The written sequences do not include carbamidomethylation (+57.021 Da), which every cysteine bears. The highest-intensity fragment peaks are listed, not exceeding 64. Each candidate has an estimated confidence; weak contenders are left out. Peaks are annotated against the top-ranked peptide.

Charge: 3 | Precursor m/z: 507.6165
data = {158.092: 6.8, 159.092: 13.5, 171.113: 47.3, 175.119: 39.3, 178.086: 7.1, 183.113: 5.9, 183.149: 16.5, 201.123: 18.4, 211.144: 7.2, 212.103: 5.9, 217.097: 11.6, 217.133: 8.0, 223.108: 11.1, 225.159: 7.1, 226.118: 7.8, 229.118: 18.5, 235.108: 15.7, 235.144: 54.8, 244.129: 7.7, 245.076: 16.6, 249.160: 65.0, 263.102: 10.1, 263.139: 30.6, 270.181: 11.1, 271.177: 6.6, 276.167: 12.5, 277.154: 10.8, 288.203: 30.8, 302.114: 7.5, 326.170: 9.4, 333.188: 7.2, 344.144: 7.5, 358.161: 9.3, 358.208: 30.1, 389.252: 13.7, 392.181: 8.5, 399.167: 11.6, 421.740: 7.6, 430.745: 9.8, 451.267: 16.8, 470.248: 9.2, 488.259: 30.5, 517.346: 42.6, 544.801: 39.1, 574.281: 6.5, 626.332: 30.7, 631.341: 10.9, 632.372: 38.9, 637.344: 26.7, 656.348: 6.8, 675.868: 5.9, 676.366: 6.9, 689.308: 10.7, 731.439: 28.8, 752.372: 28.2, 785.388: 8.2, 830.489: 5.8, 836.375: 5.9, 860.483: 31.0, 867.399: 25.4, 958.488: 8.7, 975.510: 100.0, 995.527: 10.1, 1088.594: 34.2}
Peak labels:
* 158.092 = y1-NH3
* 171.113 = b2
* 175.119 = y1
* 201.123 = int(ID-CO)
* 229.118 = int(ID)
* 235.144 = int(VY-CO)
* 244.129 = int(DK)
* 245.076 = int(DE)
* 249.160 = int(YI-CO)
* 263.139 = int(VY)
* 270.181 = b3
* 276.167 = y2
* 277.154 = int(YI)
* 344.144 = int(DEV)
* 358.161 = int(IDE)
* 389.252 = y3
* 392.181 = int(YID)
* 421.740 = y7-H2O++
* 430.745 = y7++
* 488.259 = y8++
* 517.346 = y4
* 544.801 = y9++
* 626.332 = y10++
* 632.372 = y5
* 675.868 = y11++
* 676.366 = y11++ iso1
* 731.439 = y6
* 860.483 = y7
* 958.488 = y8-NH3
* 975.510 = y8
* 1088.594 = y9
Top hit: GIVYIDEVDKITR (confident, 99%)
Modifications: none
Formula: C68H113N17O22
Calculated monoisotopic mass: 1519.8246 Da
Share of listed intensity explained: 66%
Backbone bonds with an ion: 11 of 12
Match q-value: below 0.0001
From protein: ATP-dependent Clp protease ATP-binding subunit ClpX (clpX, Q5LUP9)
Order not fixed by the main ion series: G1-I2

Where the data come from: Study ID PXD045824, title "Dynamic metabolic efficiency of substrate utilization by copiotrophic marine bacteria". The study's record names Alteromonas macleodii and Ruegeria pomeroyi DSS-3. Sample details: strain: DSS-3; material: cells; medium: glucose + acetate. Proteolytic enzyme: trypsin. Instrument | Orbitrap Fusion.